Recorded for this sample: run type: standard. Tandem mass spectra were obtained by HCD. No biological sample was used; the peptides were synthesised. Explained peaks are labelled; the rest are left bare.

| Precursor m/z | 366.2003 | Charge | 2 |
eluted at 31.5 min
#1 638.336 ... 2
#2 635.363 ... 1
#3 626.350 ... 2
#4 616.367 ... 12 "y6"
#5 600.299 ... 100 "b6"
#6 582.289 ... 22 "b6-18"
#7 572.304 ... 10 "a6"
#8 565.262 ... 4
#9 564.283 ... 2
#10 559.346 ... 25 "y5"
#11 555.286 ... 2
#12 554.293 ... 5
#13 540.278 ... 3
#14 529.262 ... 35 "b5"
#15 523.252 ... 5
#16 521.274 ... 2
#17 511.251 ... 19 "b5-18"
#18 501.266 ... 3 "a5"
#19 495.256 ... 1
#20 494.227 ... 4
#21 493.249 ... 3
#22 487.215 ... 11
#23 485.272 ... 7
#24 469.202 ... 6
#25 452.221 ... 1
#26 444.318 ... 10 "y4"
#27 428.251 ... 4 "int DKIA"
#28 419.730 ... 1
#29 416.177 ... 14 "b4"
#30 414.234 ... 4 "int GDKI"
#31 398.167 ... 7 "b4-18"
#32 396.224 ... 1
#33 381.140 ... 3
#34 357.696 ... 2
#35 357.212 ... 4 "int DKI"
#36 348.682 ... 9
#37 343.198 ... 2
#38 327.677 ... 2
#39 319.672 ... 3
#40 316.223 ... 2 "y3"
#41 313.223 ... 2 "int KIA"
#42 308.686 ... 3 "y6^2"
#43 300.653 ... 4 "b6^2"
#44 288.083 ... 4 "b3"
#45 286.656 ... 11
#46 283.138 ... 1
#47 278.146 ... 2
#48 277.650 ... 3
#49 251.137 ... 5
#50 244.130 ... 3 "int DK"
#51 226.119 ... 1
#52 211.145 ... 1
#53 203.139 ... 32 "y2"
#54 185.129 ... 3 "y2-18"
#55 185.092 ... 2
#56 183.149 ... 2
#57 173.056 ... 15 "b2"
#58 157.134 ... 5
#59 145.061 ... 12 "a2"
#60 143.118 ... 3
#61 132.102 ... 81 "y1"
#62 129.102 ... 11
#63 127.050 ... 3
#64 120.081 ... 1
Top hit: DGDKIAI (prob. 99%)
Modified residues: none
Chemical formula: C31H54N8O12
Monoisotopic mass: 730.3861 Da
Explained intensity: 76%
Neutral mass: 730.386 Da